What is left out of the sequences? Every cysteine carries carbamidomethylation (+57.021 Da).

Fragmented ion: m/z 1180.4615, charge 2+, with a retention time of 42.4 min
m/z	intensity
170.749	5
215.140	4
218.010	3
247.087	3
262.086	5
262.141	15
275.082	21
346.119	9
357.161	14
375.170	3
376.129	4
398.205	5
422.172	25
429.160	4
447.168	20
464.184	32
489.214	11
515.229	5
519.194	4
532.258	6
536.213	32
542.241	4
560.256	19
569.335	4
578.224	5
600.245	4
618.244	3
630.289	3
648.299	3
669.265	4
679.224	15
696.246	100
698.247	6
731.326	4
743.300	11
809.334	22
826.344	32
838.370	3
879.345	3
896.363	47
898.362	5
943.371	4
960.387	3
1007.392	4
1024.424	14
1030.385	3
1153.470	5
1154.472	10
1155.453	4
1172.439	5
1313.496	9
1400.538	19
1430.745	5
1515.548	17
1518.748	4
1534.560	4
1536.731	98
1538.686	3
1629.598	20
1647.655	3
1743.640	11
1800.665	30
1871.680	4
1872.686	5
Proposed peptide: ITCNAGNNDSCEQSICNCDK
P(correct): 99%
PTMs: only the fixed ones
Bond coverage: 17 of 19
Source protein: Phospholipase A2-like central domain-containing protein (NEMVEDRAFT_v1g29089, A7RYD8)
Taxon: Nematostella vectensis
Precursor neutral mass: 2358.908 Da
Annotated peaks:
170.749	5	none
215.140	4	b2
218.010	3	none
247.087	3	internal CN-28
262.086	5	internal TC
262.141	15	y2
275.082	21	internal CN
346.119	9	internal CNA
357.161	14	b3-18
375.170	3	b3
376.129	4	internal TCN
398.205	5	none
422.172	25	y3
429.160	4	none
447.168	20	internal TCNA
464.184	32	none
489.214	11	b4
515.229	5	none
519.194	4	y4-17
532.258	6	a5
536.213	32	y4
542.241	4	b5-18
560.256	19	b5
569.335	4	none
578.224	5	none
600.245	4	b6-17
618.244	3	none
630.289	3	none
648.299	3	none
669.265	4	none
679.224	15	y5-17
696.246	100	y5
698.247	6	none
731.326	4	none
743.300	11	none
809.334	22	y6
826.344	32	none
838.370	3	none
879.345	3	y7-17
896.363	47	y7
898.362	5	none
943.371	4	b9-17
960.387	3	b9
1007.392	4	y8-17
1024.424	14	y8
1030.385	3	b10-17
1153.470	5	y9
1154.472	10	none
1155.453	4	none
1172.439	5	none
1313.496	9	y10
1400.538	19	y11
1430.745	5	none
1515.548	17	y12
1518.748	4	none
1534.560	4	b14-17
1536.731	98	none
1538.686	3	none
1629.598	20	y13
1647.655	3	b15-17
1743.640	11	y14
1800.665	30	y15
1871.680	4	none
1872.686	5	none

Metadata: The sample is from Nematostella vectensis. Conditions of this sample: material: whole polyps (3 females pooled); strain: North Carolina population; treatment: control (20 °C, normal conditions). Digestion: trypsin. Fragmentation by HCD; spectra measured on Q Exactive.